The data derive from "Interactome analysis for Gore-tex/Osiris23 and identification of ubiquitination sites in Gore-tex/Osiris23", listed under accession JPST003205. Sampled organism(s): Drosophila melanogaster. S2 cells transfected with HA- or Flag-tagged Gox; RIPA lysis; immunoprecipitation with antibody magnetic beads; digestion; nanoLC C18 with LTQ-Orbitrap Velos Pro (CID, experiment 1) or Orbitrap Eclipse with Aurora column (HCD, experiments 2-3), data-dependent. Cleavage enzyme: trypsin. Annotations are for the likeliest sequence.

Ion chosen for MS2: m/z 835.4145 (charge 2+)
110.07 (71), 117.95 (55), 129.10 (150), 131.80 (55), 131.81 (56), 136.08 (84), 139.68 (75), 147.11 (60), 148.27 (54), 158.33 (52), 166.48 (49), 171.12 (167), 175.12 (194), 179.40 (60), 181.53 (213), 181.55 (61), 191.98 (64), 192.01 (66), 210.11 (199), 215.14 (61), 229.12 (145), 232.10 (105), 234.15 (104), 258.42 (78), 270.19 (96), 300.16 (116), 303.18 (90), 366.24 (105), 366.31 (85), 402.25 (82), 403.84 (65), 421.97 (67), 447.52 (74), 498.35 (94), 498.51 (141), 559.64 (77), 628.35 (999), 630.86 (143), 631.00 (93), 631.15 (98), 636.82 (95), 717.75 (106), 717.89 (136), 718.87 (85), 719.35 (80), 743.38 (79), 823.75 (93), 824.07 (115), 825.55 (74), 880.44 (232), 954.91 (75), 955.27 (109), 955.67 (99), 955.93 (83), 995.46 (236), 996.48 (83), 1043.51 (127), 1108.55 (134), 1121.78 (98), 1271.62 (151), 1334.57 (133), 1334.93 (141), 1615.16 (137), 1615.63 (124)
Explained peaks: 628.35 = y5 | 995.46 = y8 | 880.44 = y7 | 175.12 = y1 | 171.12 = b2 | 1271.62 = y10 | 1108.55 = y9 | 300.16 = int(AVE) | 270.19 = b3 | 303.18 = y2 | 136.08 = immonium Y | 402.25 = y3 | 743.38 = y6 | 110.07 = immonium H
Peptide: VAVEYLDHDPEVQR, 99%
Modified residues: none | Calculated monoisotopic mass: 1668.8107 Da | Backbone bonds with an ion: 11 of 13 | Source protein: Mitotic checkpoint control protein (Bub3, O76523) | Position in protein: 204-217 | Protein's organism: Drosophila melanogaster | Neutral mass: 1668.814 Da | Residues whose order the peaks leave open: V1-A2, P10-E11